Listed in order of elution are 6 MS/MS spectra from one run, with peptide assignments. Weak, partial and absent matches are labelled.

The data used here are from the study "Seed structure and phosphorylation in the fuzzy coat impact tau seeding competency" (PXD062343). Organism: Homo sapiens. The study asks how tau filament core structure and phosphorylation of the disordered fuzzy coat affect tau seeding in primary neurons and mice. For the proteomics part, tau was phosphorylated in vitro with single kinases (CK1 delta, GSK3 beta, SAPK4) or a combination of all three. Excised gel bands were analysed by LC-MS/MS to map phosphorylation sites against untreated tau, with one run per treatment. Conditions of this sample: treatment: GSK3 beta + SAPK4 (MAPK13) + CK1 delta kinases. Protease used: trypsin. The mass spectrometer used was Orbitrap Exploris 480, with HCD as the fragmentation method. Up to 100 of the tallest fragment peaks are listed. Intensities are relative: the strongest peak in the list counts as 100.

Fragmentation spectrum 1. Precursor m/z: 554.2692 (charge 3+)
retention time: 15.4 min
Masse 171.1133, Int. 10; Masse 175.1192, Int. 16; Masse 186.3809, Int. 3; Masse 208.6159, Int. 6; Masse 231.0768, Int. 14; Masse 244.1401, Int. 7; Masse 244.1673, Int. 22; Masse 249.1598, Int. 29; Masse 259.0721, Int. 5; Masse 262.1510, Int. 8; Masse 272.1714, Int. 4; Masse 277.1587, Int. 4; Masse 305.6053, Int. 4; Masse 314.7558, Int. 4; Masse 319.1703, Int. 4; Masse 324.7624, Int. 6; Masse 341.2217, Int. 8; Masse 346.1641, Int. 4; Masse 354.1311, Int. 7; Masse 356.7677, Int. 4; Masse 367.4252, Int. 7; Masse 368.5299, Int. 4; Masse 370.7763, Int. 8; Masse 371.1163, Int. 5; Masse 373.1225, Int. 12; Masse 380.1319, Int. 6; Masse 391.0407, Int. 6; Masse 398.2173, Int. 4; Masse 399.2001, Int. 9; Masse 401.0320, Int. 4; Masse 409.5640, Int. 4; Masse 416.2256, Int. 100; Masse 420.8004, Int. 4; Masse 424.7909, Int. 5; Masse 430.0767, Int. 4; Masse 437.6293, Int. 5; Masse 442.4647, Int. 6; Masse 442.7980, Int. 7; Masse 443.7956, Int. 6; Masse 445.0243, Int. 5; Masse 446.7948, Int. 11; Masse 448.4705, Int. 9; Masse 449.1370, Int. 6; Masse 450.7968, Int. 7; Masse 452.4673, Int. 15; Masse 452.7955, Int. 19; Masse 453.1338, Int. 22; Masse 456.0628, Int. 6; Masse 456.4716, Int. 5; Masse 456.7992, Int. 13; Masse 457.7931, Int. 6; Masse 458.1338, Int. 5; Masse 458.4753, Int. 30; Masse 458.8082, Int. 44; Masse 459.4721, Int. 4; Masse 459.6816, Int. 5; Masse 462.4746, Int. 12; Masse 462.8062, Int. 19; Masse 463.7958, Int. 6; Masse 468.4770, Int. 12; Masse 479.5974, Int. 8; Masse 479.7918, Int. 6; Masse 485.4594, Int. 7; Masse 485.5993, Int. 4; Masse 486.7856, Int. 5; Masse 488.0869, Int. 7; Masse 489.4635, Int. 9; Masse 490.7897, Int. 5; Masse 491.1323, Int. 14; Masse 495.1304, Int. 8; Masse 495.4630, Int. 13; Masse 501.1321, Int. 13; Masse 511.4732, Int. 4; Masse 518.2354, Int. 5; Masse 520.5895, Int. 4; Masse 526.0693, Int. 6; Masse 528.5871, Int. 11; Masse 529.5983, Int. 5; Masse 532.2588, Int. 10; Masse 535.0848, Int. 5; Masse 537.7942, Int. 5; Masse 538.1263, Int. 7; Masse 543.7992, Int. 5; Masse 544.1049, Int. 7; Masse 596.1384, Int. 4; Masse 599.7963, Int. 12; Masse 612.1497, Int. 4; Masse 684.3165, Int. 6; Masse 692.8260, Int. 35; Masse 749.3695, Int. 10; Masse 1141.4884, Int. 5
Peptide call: YIADKHNM(cam)LGGC(cam)PK (confidence 0.20) or YIADKH(cam)NMLGGC(cam)PK (confidence 0.10) or YIADK(cam)HNMLGGC(cam)PK (confidence 0.05)
Ion assignments for the first candidate: 244.1673 (y2); 249.1598 (a2); 277.1587 (b2); 518.2354 (y5); 599.7963 (y10^2+); 684.3165 (y12-NH3^2+); 692.8260 (y12^2+); 749.3695 (y13^2+)

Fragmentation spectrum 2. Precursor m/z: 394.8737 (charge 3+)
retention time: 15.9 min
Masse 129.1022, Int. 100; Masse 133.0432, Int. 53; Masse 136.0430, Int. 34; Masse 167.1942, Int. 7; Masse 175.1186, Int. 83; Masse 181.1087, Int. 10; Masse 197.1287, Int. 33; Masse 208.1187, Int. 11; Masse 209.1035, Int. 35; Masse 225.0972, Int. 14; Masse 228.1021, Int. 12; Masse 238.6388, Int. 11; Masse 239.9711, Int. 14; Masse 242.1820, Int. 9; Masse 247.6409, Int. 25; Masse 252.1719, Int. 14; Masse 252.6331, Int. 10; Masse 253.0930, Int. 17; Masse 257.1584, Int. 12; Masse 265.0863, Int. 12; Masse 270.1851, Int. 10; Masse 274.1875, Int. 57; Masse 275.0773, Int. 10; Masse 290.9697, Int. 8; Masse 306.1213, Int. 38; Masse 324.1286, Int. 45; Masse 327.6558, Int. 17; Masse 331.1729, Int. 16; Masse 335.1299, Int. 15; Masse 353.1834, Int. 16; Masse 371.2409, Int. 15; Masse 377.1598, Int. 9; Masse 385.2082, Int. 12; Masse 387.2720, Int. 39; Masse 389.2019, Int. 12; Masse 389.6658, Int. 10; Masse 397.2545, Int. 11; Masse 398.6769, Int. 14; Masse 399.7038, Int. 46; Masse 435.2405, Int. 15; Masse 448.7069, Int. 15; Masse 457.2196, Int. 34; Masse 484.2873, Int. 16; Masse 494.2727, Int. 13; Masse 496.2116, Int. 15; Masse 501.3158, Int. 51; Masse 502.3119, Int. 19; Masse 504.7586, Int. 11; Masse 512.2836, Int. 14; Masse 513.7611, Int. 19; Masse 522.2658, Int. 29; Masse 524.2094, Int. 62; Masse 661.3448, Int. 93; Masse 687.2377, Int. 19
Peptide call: (fo)-KLDHC(cam)NIVR (confidence 0.50) or K(fo)LDHC(cam)NIVR (confidence 0.40)
Ion assignments for the first candidate: 129.1022 (a1); 133.0432 (imm C(cam)); 175.1186 (y1); 225.0972 (int(DH-CO)); 242.1820 (a2); 252.1719 (b2-H2O); 252.6331 (b4-H2O^2+); 253.0930 (int(DH)); 257.1584 (y2-NH3); 270.1851 (b2); 274.1875 (y2); 331.1729 (y5^2+); 385.2082 (b3); 387.2720 (y3); 389.2019 (precursor-NH3^3+); 389.6658 (b6-H2O^2+); 398.6769 (b6^2+); 399.7038 (y6^2+); 448.7069 (y7-NH3^2+); 457.2196 (y7^2+); 484.2873 (y4-NH3); 494.2727 (a4); 501.3158 (y4); 504.7586 (b8^2+); 513.7611 (y8^2+); 522.2658 (b4); 661.3448 (y5)

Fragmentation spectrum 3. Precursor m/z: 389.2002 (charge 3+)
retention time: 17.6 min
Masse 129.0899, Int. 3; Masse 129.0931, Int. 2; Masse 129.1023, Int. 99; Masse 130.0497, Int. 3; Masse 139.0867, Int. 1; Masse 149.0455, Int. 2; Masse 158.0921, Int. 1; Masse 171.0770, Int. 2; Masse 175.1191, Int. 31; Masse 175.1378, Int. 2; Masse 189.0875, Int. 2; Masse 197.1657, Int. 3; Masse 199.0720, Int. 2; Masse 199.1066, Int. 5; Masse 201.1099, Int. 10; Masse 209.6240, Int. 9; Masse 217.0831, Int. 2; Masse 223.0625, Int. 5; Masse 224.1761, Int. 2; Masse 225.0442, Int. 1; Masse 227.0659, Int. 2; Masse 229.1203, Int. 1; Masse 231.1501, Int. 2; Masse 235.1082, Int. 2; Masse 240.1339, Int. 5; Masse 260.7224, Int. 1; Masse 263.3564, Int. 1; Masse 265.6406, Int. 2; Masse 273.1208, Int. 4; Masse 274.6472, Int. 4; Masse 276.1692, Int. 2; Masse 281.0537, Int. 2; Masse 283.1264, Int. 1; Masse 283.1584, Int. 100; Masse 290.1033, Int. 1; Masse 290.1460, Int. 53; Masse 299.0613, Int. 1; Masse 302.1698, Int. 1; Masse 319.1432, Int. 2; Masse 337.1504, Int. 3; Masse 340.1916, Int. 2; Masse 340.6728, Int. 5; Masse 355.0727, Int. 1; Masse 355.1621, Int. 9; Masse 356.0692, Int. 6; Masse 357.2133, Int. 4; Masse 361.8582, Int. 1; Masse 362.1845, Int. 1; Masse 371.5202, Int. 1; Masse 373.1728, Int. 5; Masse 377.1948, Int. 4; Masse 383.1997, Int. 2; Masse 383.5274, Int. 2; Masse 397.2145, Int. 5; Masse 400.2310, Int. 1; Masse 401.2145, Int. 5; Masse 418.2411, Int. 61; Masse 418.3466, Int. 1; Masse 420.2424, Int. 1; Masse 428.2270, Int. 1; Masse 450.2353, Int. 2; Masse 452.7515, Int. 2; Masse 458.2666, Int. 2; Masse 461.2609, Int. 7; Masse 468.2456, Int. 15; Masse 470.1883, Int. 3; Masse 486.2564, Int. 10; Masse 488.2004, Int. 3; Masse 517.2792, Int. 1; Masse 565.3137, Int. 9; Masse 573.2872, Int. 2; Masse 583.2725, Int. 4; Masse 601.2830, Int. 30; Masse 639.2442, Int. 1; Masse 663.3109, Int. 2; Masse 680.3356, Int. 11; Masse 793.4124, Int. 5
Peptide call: (fo)-SEKLDFKDR (confidence 0.85)
Precursor error: +1.1 ppm
Ion assignments: 158.0921 (y1-NH3); 175.1191 (y1); 201.1099 (y3-NH3^2+); 209.6240 (y3^2+); 217.0831 (a2); 227.0659 (b2-H2O); 229.1203 (int(LD)); 273.1208 (y2-NH3); 274.6472 (y4-NH3^2+); 276.1692 (int(FK)); 283.1584 (y4^2+); 290.1460 (y2); 340.6728 (y5^2+); 355.1621 (b3-H2O); 357.2133 (int(KLD)); 373.1728 (b3); 383.1997 (precursor-H2O^3+); 383.5274 (precursor-NH3^3+); 397.2145 (y6^2+); 400.2310 (y3-H2O); 401.2145 (y3-NH3); 418.2411 (y3); 452.7515 (y7-NH3^2+); 461.2609 (y7^2+); 468.2456 (b4-H2O); 486.2564 (b4); 565.3137 (y4); 573.2872 (a5); 583.2725 (b5-H2O); 601.2830 (b5); 663.3109 (y5-NH3); 680.3356 (y5)

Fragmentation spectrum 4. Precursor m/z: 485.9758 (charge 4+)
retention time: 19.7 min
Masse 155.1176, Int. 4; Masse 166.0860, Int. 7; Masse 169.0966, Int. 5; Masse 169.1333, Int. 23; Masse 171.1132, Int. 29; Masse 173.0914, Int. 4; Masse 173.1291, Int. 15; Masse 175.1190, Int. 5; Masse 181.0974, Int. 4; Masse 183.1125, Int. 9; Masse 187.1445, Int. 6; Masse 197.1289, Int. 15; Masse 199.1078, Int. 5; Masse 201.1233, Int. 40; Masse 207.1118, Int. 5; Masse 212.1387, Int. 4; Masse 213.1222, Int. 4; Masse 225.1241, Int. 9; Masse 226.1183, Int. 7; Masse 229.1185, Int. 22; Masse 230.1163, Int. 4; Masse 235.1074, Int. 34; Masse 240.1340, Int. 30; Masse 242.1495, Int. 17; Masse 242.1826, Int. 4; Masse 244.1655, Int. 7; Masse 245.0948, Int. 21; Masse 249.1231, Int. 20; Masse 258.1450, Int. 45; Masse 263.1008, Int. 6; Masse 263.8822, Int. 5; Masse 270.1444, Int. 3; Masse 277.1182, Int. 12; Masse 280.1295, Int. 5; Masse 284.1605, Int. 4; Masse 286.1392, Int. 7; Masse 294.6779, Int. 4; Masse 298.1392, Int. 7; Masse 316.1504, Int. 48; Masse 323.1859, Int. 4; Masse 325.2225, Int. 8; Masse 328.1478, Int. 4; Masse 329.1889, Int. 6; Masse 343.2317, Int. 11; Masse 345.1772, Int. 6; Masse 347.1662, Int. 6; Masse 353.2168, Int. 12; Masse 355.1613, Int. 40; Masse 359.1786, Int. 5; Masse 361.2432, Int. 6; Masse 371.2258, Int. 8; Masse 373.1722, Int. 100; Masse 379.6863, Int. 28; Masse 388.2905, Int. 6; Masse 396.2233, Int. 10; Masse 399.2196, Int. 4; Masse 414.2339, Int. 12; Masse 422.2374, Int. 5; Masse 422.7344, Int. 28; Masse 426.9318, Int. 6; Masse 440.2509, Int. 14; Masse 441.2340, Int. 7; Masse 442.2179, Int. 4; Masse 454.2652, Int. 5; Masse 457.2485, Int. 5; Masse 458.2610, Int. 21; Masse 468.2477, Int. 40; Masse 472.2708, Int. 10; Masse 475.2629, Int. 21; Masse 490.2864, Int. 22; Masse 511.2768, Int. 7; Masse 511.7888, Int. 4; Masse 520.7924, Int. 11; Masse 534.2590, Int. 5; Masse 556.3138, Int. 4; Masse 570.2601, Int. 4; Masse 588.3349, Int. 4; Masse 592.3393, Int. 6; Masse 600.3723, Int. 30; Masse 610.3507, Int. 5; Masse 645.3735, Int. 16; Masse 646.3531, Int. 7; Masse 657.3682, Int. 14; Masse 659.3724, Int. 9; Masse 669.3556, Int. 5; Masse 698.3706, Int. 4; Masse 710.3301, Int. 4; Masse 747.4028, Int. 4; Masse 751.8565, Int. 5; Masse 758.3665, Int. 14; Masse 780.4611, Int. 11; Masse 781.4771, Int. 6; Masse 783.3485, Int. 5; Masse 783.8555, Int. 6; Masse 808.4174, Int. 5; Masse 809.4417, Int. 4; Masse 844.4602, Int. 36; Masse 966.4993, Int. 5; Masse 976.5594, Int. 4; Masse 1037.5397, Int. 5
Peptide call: FEVM(ox)EDHAGTYGLGDRK (confidence 0.80) or FEVMEDH(ox)AGTYGLGDRK (confidence 0.05)
Ion assignments for the first candidate: 249.1231 (a2); 270.1444 (y7^3+); 277.1182 (b2); 294.6779 (y5^2+); 323.1859 (y6^2+); 457.2485 (y4-H2O); 475.2629 (y4); 588.3349 (y5); 645.3735 (y6); 783.3485 (y14^2+); 783.8555 (y14^2+ isotope); 808.4174 (y7); 966.4993 (y9); 1037.5397 (y10)

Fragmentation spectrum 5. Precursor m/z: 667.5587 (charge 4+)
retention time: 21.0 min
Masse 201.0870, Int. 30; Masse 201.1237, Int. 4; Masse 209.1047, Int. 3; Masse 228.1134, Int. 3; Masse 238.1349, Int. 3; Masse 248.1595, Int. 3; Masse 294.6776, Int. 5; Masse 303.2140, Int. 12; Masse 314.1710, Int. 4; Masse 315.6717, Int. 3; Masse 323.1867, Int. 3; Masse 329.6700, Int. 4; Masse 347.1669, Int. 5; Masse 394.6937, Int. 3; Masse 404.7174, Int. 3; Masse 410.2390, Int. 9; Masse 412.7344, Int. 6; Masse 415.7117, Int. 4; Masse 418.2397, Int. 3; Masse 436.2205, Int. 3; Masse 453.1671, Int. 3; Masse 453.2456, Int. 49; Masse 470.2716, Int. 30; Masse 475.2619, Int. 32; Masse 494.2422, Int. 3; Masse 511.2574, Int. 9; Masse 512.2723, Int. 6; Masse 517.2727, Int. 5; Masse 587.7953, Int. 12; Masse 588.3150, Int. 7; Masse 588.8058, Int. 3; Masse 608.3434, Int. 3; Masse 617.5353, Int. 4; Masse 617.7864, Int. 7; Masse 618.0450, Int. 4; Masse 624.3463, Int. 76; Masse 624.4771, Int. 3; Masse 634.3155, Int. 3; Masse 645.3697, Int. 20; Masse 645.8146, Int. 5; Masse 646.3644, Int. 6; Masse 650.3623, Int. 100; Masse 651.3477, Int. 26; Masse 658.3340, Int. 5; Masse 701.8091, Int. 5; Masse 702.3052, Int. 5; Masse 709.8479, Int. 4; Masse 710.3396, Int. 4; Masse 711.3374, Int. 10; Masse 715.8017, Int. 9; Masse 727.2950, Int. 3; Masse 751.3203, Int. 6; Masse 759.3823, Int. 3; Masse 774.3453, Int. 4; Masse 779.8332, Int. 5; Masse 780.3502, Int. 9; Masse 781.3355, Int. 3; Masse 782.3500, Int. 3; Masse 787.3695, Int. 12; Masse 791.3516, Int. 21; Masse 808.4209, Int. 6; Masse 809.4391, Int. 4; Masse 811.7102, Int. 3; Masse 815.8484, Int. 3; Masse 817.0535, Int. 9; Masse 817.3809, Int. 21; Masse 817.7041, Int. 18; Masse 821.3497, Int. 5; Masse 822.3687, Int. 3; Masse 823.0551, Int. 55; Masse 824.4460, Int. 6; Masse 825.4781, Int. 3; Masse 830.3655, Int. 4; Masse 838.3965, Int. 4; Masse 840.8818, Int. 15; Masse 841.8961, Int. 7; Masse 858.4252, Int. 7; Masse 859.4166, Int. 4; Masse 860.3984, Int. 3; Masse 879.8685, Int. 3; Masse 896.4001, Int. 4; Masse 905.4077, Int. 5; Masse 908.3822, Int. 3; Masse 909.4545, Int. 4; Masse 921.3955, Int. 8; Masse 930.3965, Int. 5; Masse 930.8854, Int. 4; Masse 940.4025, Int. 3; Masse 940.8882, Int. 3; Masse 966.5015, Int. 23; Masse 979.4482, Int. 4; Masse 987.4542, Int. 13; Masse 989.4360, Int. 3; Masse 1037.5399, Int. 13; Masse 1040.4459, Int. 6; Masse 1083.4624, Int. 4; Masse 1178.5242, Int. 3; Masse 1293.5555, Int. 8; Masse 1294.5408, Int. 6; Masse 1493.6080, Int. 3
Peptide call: AEPRQEFEVM(diox)EDHAGTYGLGDRK (confidence 0.90)
Precursor error: +1.0 ppm
Ion assignments: 201.0870 (b2); 238.1349 (y4^2+); 294.6776 (y5^2+); 303.2140 (y2); 323.1867 (y6^2+); 347.1669 (b6-H2O^2+); 404.7174 (y7^2+); 418.2397 (y3); 475.2619 (y4); 587.7953 (y11^2+); 617.5353 (y21^4+); 617.7864 (y21^4+ isotope); 645.3697 (y6); 658.3340 (int(PRQEF)); 709.8479 (y13^2+); 711.3374 (b6); 782.3500 (y14-H2O^2+); 787.3695 (int(PRQEFE)); 791.3516 (y14^2+); 808.4209 (y7); 815.8484 (b13^2+); 823.0551 (y21^3+); 840.8818 (y15^2+); 858.4252 (b7); 879.8685 (b15^2+); 896.4001 (y16-H2O^2+); 905.4077 (y16^2+); 921.3955 (b16-H2O^2+); 930.3965 (b16^2+); 966.5015 (y9); 987.4542 (b8); 1037.5399 (y10); 1040.4459 (b18^2+); 1493.6080 (b12)

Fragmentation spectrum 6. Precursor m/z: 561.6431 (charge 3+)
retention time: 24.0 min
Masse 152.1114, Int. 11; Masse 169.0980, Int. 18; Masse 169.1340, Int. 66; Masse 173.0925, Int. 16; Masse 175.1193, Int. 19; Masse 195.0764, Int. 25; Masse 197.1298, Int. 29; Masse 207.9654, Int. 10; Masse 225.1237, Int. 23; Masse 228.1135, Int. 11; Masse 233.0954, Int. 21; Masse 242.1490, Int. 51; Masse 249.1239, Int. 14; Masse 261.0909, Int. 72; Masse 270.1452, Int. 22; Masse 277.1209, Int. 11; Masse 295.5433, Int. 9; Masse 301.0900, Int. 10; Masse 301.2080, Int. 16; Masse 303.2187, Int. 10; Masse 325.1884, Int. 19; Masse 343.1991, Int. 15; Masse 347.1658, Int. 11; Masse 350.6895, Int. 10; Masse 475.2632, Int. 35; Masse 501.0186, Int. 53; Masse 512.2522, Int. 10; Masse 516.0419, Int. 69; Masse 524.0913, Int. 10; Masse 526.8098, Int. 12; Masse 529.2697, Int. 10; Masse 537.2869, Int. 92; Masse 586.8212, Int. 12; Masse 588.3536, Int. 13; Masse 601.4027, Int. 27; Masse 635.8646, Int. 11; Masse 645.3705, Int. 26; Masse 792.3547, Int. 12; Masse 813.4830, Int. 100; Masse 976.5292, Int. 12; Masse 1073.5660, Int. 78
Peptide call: LQTAPVPM(diox)PDLKNVK (confidence 0.90)
Precursor error: +0.1 ppm
Ion assignments: 169.0980 (int(AP)); 169.1340 (int(PV-CO)); 173.0925 (int(TA)); 197.1298 (int(PV)); 225.1237 (b2-NH3); 233.0954 (int(PM(diox)-CO)); 242.1490 (b2); 261.0909 (int(PM(diox))); 270.1452 (int(TAP)); 301.2080 (y5^2+); 325.1884 (b3-H2O); 343.1991 (b3); 537.2869 (y9^2+); 586.8212 (y10^2+); 601.4027 (y5); 813.4830 (y7); 1073.5660 (y9)